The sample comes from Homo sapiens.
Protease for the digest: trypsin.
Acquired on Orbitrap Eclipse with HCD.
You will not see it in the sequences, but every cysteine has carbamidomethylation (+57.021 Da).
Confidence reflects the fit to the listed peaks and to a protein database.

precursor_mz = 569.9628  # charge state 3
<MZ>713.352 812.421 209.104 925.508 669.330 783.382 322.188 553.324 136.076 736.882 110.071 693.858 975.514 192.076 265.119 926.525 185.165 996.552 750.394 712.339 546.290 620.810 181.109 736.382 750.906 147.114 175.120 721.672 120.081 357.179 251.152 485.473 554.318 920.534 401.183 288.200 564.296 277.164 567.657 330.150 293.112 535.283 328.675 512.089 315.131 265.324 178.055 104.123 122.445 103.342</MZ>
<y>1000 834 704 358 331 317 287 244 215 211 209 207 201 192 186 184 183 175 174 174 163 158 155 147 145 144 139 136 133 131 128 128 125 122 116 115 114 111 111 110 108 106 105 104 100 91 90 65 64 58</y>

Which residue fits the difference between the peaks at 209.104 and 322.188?
The two peaks differ by 113.084; this matches leucine or isoleucine (L/I), residue mass 113.084.

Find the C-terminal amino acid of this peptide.
Arginine, written R.

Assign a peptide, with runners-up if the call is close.
AHIFNEALVCHQIR (confidence 0.99)

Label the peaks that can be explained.
y1: 175.120
y2: 288.200
y4: 553.324
y4++: 277.164
y5: 713.352
y5++: 357.179
y6: 812.421
y7: 925.508
y8: 996.552
y11++: 693.858
y12++: 750.394
b2: 209.104
b3: 322.188
b6: 712.339
b7: 783.382
a2: 181.109
parent-NH3+++: 564.296
HI internal: 251.152
NEA internal: 315.131
imm(H): 110.071
imm(F): 120.081

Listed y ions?
y1, y2, y4, y5, y6, y7, y8, y11 and y12.

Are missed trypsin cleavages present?
There are none.

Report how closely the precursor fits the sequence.
Against the calculated m/z of 569.9631, the error is -0.5 ppm.

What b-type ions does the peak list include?
b2, b3, b6 and b7.